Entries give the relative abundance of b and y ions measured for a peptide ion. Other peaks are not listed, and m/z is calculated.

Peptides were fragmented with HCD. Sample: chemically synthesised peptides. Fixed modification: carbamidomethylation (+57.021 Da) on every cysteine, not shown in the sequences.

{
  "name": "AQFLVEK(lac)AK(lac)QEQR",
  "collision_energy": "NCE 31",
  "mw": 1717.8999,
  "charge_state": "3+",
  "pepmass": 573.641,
  "mz": [200.103, 560.279, 760.395, 760.409, 831.432, 347.171, 432.220, 303.178, 175.119, 1031.548, 1160.591, 460.255, 516.278, 1259.659, 380.701, 559.324, 688.366, 416.220, 888.483, 580.799, 959.520, 630.333, 686.875, 644.351, 280.643, 444.745, 152.092],
  "i": [999, 711, 617, 617, 575, 367, 327, 320, 303, 211, 207, 143, 135, 114, 101, 99, 89, 58, 56, 43, 38, 37, 21, 16, 16, 3, 1],
  "assignment": ["b2", "y4", "y5", "y11(2+)", "y6", "b3", "y3", "y2", "y1", "y7", "y8", "b4", "y7(2+)", "y9", "y5(2+)", "b5", "b6", "y6(2+)", "b7", "y8(2+)", "b8", "y9(2+)", "y10(2+)", "b10(2+)", "y4(2+)", "b7(2+)", "y2(2+)"]
}

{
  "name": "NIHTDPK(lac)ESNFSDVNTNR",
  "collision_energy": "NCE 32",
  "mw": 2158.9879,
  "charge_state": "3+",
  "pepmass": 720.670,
  "mz": [805.380, 603.321, 718.348, 175.119, 678.315, 678.321, 581.268, 878.437, 504.243, 504.252, 952.448, 1007.479, 1153.523, 390.210, 365.193, 1066.491, 439.722, 466.241, 1208.554, 289.162, 1094.511, 533.749, 993.445, 476.728, 790.371, 228.134, 1282.566, 1442.655, 721.831, 779.344],
  "i": [999, 525, 458, 450, 397, 397, 350, 329, 289, 289, 269, 227, 204, 181, 169, 149, 136, 85, 81, 65, 61, 56, 40, 39, 35, 34, 26, 24, 21, 8],
  "assignment": ["y7", "y5", "y6", "y1", "b11(2+)", "b6", "b5", "b7", "b8(2+)", "y4", "y8", "b8", "y10", "y3", "b3", "y9", "b7(2+)", "b4", "b10", "y2", "b9", "y9(2+)", "b17(2+)", "y8(2+)", "y13(2+)", "b2", "y11", "b12", "b12(2+)", "b13(2+)"]
}

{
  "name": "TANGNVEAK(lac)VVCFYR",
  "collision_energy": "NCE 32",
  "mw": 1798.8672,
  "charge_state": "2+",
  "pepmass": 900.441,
  "mz": [175.119, 173.092, 485.251, 338.182, 731.853, 458.199, 557.268, 479.235, 849.917, 578.304, 658.319, 557.789, 843.418, 1155.600, 645.281],
  "i": [999, 255, 171, 159, 152, 151, 144, 109, 68, 67, 54, 47, 38, 36, 32],
  "assignment": ["y1", "b2", "y3", "y2", "b13(2+)", "b5", "b6", "b9(2+)", "y14(2+)", "b11(2+)", "b12(2+)", "y8(2+)", "y6", "b11", "y4"]
}

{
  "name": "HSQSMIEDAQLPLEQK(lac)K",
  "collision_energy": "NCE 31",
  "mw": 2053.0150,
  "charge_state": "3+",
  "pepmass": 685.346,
  "mz": [814.467, 685.862, 147.113, 684.313, 407.737, 571.229, 928.383, 1127.479, 927.551, 500.214, 954.462, 999.420, 347.229, 813.356, 407.182, 475.287, 464.279, 528.308, 604.330, 958.985, 915.469, 717.414, 1126.647, 225.098, 1240.563, 359.211, 342.660, 464.695, 620.785, 851.440, 1370.716],
  "i": [999, 578, 475, 359, 355, 291, 284, 260, 219, 203, 187, 186, 174, 173, 162, 148, 105, 97, 96, 89, 85, 77, 75, 67, 63, 43, 38, 34, 33, 25, 24],
  "assignment": ["y6", "y11(2+)", "y1", "b6", "y6(2+)", "b5", "b8", "b10", "y7", "b9(2+)", "b16(2+)", "b9", "y2", "b7", "b7(2+)", "y3", "y7(2+)", "y8(2+)", "y4", "y16(2+)", "y15(2+)", "y5", "y9", "b2", "b11", "y5(2+)", "b6(2+)", "b8(2+)", "b11(2+)", "y14(2+)", "y11"]
}

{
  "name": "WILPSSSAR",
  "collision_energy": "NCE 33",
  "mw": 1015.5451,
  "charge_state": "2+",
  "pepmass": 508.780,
  "mz": [604.305, 717.389, 300.171, 302.656, 175.119, 830.473, 507.252, 420.220, 359.198, 413.255, 333.188, 246.156],
  "i": [999, 649, 353, 159, 144, 136, 71, 31, 25, 21, 18, 9],
  "assignment": ["y6", "y7", "b2", "y6(2+)", "y1", "y8", "y5", "y4", "y7(2+)", "b3", "y3", "y2"]
}

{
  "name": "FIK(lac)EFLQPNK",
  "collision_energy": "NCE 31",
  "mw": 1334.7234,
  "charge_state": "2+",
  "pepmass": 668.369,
  "mz": [358.208, 261.156, 261.160, 1075.578, 1075.582, 147.113, 875.462, 746.420, 538.293, 538.295, 461.276, 590.318, 486.267, 595.316, 599.351, 737.387, 850.471, 438.235, 978.529, 594.835, 1188.662],
  "i": [999, 876, 876, 447, 447, 354, 311, 197, 135, 135, 133, 104, 102, 98, 95, 75, 58, 54, 31, 28, 28],
  "assignment": ["y3", "y2", "b2", "y8", "b8", "y1", "y7", "y6", "y8(2+)", "b8(2+)", "b3", "b4", "y4", "b9(2+)", "y5", "b5", "b6", "y7(2+)", "b7", "y9(2+)", "y9"]
}

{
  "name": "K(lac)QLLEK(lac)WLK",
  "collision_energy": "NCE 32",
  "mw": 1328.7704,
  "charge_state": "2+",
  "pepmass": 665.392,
  "mz": [329.182, 1001.603, 888.519, 442.266, 147.113, 446.276, 775.435, 646.392, 260.197, 1129.662, 684.393, 555.350, 884.509, 1070.588, 501.305, 442.758, 444.763, 1183.672],
  "i": [999, 980, 480, 447, 309, 294, 294, 288, 213, 143, 65, 58, 43, 23, 22, 7, 6, 5],
  "assignment": ["b2", "y7", "y6", "b3", "y1", "y3", "y5", "y4", "y2", "y8", "b5", "b4", "b6", "b7", "y7(2+)", "b6(2+)", "y6(2+)", "b8"]
}

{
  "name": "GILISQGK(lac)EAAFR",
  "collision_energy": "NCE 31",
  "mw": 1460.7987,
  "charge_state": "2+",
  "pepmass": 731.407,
  "mz": [1065.532, 175.119, 284.197, 978.500, 850.442, 171.113, 1178.616, 593.304, 393.224, 322.187, 464.262, 533.270, 1291.700, 646.354, 869.509, 669.393, 793.420, 397.214, 1069.589, 1287.694, 589.812, 998.552, 435.258, 397.281, 644.351, 1140.626],
  "i": [999, 608, 535, 402, 350, 333, 167, 142, 129, 105, 92, 85, 69, 65, 37, 35, 21, 18, 18, 15, 13, 10, 10, 9, 9, 7],
  "assignment": ["y9", "y1", "b3", "y8", "y7", "b2", "y10", "y5", "y3", "y2", "y4", "y9(2+)", "y11", "y11(2+)", "b8", "b7", "y6", "y6(2+)", "b10", "b12", "y10(2+)", "b9", "b8(2+)", "b4", "b12(2+)", "b11"]
}

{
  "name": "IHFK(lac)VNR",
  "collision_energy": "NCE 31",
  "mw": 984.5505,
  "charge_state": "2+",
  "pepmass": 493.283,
  "mz": [735.415, 436.741, 251.150, 588.346, 398.219, 175.119, 872.474, 388.230, 289.162, 598.335, 368.211, 697.403, 811.446, 406.227],
  "i": [999, 932, 531, 268, 108, 72, 64, 64, 36, 24, 15, 9, 7, 3],
  "assignment": ["y5", "y6(2+)", "b2", "y4", "b3", "y1", "y6", "y3", "y2", "b4", "y5(2+)", "b5", "b6", "b6(2+)"]
}